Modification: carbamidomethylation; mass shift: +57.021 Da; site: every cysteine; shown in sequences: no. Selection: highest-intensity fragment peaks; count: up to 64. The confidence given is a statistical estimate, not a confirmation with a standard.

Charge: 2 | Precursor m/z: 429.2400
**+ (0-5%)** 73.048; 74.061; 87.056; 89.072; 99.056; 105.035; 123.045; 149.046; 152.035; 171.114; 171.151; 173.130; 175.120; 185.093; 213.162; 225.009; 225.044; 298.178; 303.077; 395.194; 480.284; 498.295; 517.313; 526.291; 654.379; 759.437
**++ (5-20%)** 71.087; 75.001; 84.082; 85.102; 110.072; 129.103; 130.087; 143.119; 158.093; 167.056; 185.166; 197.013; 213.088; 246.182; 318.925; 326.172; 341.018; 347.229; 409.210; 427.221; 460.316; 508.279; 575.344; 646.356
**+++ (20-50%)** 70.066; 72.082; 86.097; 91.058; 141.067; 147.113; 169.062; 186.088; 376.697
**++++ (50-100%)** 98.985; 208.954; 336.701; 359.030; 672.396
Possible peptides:
1) ANPDITVK [0.99]
Modified residues: none | Theoretical neutral mass: 856.4654 Da | Explained intensity: 45% | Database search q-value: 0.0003
Fragment matches: 70.066 = imm. P | 72.082 = imm. V | 74.061 = imm. T | 84.082 = imm. K-NH3 | 86.097 = imm. L/I | 87.056 = imm. N | 129.103 = y1-H2O | 130.087 = y1-NH3 | 147.113 = y1 | 158.093 = a2 | 169.062 = b2-NH3 | 186.088 = b2 | 246.182 = y2 | 326.172 = int. PDI | 336.701 = y6++ | 347.229 = y3 | 427.221 = int. PDIT | 460.316 = y4 | 526.291 = int. PDITV | 575.344 = y5 | 654.379 = y6-H2O | 672.396 = y6

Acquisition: Proteolysis was carried out with trypsin. The data come from Q Exactive.